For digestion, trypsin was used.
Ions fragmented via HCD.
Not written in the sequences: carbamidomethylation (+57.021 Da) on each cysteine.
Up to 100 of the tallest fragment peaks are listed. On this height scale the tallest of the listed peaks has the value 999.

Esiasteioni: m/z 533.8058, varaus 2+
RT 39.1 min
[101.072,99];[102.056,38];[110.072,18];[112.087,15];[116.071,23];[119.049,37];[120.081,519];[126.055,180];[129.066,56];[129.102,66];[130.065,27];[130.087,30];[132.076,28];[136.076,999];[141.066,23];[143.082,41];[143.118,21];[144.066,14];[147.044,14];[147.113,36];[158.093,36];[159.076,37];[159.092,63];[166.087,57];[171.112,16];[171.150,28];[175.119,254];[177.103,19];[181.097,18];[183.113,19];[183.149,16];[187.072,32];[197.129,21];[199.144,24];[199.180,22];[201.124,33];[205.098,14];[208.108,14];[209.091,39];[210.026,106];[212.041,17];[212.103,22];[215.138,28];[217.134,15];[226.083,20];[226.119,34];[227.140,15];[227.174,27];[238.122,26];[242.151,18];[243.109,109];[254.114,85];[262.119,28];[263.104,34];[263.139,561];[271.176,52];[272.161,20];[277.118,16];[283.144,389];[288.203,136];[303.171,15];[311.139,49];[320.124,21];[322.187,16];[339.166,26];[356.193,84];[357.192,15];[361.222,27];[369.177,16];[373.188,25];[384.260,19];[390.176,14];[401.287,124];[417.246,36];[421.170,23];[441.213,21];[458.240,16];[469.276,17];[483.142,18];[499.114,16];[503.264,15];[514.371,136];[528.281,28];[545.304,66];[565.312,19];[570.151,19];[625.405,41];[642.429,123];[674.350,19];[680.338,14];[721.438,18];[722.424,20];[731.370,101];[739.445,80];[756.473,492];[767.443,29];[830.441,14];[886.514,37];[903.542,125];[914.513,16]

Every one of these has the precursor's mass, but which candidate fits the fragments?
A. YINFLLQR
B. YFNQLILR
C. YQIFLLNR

B, peptide YFNQLILR. Counting the matched b and y ions gives 2 for A, 8 for B and 2 for C.

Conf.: 0.99
Labelled peaks:
- 101.072: imm Q
- 112.087: imm R-NH3
- 120.081: imm F
- 136.076: imm Y
- 158.093: y1-NH3
- 175.119: y1
- 199.180: internal-LI-CO
- 227.174: internal-LI
- 242.151: internal-QL
- 243.109: internal-NQ
- 262.119: internal-FN
- 271.176: y2-NH3
- 283.144: a2
- 288.203: y2
- 311.139: b2
- 356.193: internal-NQL
- 384.260: y3-NH3
- 390.176: internal-FNQ
- 401.287: y3
- 469.276: internal-NQLI
- 503.264: internal-FNQL
- 514.371: y4
- 625.405: y5-NH3
- 642.429: y5
- 739.445: y6-NH3
- 756.473: y6
- 886.514: y7-NH3
- 903.542: y7